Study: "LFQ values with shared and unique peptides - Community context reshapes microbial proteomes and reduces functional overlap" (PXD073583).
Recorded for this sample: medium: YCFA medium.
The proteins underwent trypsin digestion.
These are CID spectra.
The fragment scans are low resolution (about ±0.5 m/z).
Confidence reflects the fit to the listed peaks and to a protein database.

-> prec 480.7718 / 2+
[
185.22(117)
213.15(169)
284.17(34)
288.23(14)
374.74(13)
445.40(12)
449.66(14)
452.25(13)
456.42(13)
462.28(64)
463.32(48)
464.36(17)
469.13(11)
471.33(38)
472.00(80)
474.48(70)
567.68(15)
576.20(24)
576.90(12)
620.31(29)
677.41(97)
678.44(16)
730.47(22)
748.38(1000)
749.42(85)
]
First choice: VIAGGTLSDK (0.90)
Molecular formula: C41H73N11O15; Error: +0.3 ppm; Share of listed intensity explained: 86%; Backbone bonds with an ion: 4 of 9; Protein: Pyruvate kinase (SAMN02745229_03024, A0A1M6ASV9); Measured neutral mass: 959.529 Da; Order taken from the database: V1-I2, G5-T6, L7-K10
Fragment assignments:
mz,ion
748.38,y8
213.15,b2
185.22,a2
677.41,y7
749.42,y8 M+1
472.00,prec-H2O++
462.28,y4
471.33,a6
284.17,b3
620.31,y6
730.47,y8-H2O
678.44,y7 M+1